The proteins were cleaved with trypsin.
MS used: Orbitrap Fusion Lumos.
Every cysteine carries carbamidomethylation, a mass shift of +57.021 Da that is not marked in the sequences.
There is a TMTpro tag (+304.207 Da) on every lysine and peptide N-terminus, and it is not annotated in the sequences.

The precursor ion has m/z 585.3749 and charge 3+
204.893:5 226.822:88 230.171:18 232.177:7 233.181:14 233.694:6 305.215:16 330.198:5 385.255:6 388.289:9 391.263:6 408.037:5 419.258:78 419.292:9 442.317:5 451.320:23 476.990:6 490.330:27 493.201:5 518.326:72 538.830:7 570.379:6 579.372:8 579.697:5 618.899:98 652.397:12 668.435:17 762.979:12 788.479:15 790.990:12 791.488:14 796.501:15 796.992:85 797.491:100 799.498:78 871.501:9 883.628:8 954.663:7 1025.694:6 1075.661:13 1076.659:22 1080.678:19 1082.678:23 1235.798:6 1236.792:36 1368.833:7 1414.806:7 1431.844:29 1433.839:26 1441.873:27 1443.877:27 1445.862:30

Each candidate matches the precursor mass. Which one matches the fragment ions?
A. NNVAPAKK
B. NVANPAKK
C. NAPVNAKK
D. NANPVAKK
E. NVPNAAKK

E, namely NVPNAAKK.

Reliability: 99%
Fragment annotation: 305.215 (cleaved tag), 391.263 (a1), 419.258 (b1), 442.317 (y2^2+), 451.320 (y1), 490.330 (a2), 518.326 (b2), 570.379 (y5^2+), 579.372 (precursor-H2O^3+), 579.697 (precursor-NH3^3+), 618.899 (y6^2+), 652.397 (b7^2+), 668.435 (y7^2+), 871.501 (b6), 883.628 (y2), 954.663 (y3), 1025.694 (y4), 1236.792 (y6)